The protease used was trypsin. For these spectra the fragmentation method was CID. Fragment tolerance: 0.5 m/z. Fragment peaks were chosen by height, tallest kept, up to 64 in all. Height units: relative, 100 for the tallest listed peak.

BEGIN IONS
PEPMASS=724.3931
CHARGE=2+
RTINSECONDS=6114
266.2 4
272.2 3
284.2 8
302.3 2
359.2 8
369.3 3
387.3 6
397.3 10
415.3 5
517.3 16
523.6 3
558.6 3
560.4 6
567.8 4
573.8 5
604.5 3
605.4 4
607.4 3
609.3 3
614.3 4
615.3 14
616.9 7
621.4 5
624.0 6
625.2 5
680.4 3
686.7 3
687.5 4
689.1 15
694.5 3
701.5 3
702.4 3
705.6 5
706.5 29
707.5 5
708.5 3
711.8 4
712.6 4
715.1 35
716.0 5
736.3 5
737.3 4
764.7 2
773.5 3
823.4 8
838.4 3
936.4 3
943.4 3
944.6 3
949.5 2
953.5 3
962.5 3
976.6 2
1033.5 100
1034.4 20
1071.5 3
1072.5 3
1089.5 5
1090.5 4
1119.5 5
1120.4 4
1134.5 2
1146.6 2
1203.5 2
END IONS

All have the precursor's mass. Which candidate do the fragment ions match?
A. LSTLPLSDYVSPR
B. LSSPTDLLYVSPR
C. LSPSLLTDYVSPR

Best fit: A
Ion types: b and y; matched: 16 for A, 6 for B and 7 for C.

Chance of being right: 99%
Peak identities: 1033.5 y9+; 715.1 precursor-H2O++; 1034.4 y9+ iso1; 517.3 y9++; 615.3 y11-H2O++; 397.3 b4-H2O+; 284.2 b3-H2O+; 823.4 y7+; 359.2 y3+; 387.3 a4+; 1089.5 b10+; 415.3 b4+; 621.4 y5+; 736.3 y6+; 1090.5 b10+ iso1; 712.6 b7+; 1071.5 b10-H2O+; 694.5 b7-H2O+; 936.4 y8+; 607.4 b6-H2O+; 1072.5 b10-H2O+ iso1; 272.2 y2+; 302.3 b3+; 1146.6 y10+